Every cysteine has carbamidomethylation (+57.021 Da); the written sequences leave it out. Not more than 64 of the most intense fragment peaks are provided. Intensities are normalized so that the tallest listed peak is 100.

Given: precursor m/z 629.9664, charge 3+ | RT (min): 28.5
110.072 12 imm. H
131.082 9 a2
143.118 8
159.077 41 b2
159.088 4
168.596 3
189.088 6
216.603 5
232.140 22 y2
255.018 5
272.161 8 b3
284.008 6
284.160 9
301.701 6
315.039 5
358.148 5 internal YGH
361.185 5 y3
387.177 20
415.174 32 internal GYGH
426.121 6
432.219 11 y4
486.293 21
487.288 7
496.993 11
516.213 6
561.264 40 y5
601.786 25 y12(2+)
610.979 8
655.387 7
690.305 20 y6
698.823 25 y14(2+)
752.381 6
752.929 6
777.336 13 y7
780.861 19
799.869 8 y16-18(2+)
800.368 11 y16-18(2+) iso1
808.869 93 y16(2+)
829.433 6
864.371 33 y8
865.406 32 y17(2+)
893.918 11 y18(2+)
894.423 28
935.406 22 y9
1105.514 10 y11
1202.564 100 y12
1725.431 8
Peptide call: TGLGYGHPGLASSEEAEGR (confidence 0.99)
Modifications: none | Formula: C79H122N24O30 | Theoretical neutral mass: 1886.8759 Da | Mass error: +0.8 ppm | From protein: RNA-binding protein 6 (RBM6, P78332) | Residues: 1068-1086 | Organism: Homo sapiens

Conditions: In terms of species, the sample is from Homo sapiens. Fragmentation was carried out by HCD.